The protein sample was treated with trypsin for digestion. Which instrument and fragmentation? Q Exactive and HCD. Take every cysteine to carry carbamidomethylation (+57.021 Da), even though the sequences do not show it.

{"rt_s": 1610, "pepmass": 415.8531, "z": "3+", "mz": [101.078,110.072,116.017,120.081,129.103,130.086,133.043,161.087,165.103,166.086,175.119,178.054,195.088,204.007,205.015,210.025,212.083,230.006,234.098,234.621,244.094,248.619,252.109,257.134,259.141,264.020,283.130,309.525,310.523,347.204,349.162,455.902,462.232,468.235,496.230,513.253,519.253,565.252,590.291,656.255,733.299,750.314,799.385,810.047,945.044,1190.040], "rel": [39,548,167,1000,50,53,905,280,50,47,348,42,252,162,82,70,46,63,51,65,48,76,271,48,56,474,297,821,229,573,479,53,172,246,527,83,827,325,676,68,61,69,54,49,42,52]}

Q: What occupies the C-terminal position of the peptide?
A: That is arginine (R).

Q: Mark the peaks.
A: 110.072 = immonium H, 120.081 = immonium F, 133.043 = immonium C(cam), 165.103 = y3-H2O 2+, 175.119 = y1, 195.088 = b2, 234.098 = b3-H2O, 244.094 = int(AGD), 248.619 = b5 2+, 252.109 = b3, 259.141 = y2-NH3, 347.204 = y3, 349.162 = b4, 462.232 = y4, 468.235 = a5, 496.230 = b5, 519.253 = y5, 590.291 = y6, 656.255 = b6, 733.299 = y7-NH3, 750.314 = y7

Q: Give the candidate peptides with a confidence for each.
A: HGGPFCAGDATR
Confidence: 0.99

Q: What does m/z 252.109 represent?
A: What appears at m/z 252.109 is b3, namely the first 3 residues (HGG), charge 1+.

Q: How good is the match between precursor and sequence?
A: From the calculated m/z, 415.8525, an error of +1.5 ppm follows.

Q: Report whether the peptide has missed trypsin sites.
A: There are none.